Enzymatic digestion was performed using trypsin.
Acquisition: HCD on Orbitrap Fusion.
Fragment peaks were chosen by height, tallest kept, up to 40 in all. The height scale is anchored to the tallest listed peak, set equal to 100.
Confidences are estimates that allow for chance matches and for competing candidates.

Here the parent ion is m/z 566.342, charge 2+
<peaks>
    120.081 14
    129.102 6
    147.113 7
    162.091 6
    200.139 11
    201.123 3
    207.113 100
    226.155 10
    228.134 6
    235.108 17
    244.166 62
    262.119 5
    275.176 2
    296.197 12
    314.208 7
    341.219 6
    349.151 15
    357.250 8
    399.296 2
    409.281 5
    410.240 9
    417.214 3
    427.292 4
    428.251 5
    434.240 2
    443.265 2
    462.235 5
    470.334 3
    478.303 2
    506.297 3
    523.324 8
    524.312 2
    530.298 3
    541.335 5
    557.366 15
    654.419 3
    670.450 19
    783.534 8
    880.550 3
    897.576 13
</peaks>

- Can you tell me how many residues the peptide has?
  Number of residues: 10.

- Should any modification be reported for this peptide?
  No reportable modification.

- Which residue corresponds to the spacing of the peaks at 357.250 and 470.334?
  Observed 113.084, residue mass 113.084, matched to leucine or isoleucine (L/I).

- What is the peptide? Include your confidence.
  SFNLLSLLPK (confidence 99%)

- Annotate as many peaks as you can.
  y1 (147.113), y2 (244.166), y3 (357.250), y4 (470.334), y5 (557.366), y6 (670.450), y7 (783.534), y8 (897.576), b2 (235.108), b3 (349.151), b4 (462.235), y1-H2O (129.102), y2-H2O (226.155), y8-NH3 (880.550), a2 (207.113), a4 (434.240), int. NL-CO (200.139), int. LS (201.123), int. NL (228.134), int. FN (262.119), int. LLS-H2O (296.197), int. LLS (314.208), int. NLL (341.219), int. LLSL (427.292), int. NLLS (428.251), imm. F (120.081)

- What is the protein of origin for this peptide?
  5-methyltetrahydropteroyltriglutamate--homocysteine methyltransferase (BvMS1, Q4H1G2, Beta vulgaris), residues 183 to 192.

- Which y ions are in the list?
  y1, y2, y3, y4, y5, y6, y7 and y8.

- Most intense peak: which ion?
  The signal at m/z 207.113 is annotated a2: the first 2 residues (SF), charge 1+, minus CO.

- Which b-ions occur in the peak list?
  b2, b3 and b4.